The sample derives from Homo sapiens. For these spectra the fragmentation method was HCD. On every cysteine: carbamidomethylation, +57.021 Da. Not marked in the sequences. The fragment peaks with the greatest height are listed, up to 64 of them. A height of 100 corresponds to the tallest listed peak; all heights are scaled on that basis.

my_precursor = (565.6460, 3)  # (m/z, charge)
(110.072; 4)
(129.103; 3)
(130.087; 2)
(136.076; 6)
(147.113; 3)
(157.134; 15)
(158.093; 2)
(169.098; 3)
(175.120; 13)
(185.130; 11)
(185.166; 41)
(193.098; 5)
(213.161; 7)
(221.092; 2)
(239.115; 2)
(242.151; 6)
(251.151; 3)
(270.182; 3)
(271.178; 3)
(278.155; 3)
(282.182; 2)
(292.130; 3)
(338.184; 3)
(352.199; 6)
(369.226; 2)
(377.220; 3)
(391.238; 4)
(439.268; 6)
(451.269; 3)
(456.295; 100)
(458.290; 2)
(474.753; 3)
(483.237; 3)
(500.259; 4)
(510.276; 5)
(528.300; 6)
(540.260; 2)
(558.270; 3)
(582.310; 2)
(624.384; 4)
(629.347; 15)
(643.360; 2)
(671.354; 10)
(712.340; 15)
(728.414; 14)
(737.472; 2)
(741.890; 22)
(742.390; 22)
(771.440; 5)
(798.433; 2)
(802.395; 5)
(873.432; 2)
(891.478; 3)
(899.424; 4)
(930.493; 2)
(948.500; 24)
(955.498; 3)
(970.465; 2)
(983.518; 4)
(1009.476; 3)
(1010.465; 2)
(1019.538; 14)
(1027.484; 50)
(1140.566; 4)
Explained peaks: 175.12 y1 +R | 456.30 y4 +PAL | 771.44 y7 +SLD | 983.52 y9 +PD | 741.89 y14^2+ | 798.43 y15^2+ +I | 213.16 b2 +VI | 270.18 b3 +G | 158.09 y1-17 | 271.18 y2-17 | 439.27 y4-17 | 377.22 y7-18^2+ | 185.17 a2 | 242.15 internal IGA | 282.18 internal PAL | 742.39 y14^2+ iso1
Call: VIGATNRPDSLDPALR [highly likely, 90%]
Chemical formula: C72H123N23O24
Mass error: +3.0 ppm
Share of listed intensity explained: 45%
Bond coverage: 7 of 15
Organism: Homo sapiens
Residues whose order the peaks leave open: A4-R7, P8-D9, S10-D12, P13-L15